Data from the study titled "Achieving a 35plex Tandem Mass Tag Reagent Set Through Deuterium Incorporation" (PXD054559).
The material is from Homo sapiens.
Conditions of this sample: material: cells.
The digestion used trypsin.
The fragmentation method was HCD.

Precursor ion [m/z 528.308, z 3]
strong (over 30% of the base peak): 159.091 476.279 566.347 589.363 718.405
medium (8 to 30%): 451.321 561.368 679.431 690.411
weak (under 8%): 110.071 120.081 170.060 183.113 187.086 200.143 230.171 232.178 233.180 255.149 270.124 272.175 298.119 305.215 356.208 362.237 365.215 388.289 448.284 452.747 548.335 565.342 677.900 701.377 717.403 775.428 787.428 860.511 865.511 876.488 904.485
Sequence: (+304.21)-GNLEWLDK(+304.21), 0.99
Mods: a TMTpro tag on the N-terminus and a TMTpro tag on K8 | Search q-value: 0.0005 | From protein: Vacuolar protein-sorting-associated protein 25 (VPS25, Q9BRG1) | Residues: 85-92 | Order taken from the database: none
Explained peaks: 159.091 -> Imm-W | 305.215 -> tag ion | 362.237 -> b1 | 448.284 -> a2 | 451.321 -> y1 | 476.279 -> b2 | 548.335 -> y2-18 | 561.368 -> a3 | 566.347 -> y2 | 589.363 -> b3 | 679.431 -> y3 | 690.411 -> a4 | 701.377 -> b4-17 | 718.405 -> b4 | 865.511 -> y4 | 876.488 -> a5 | 904.485 -> b5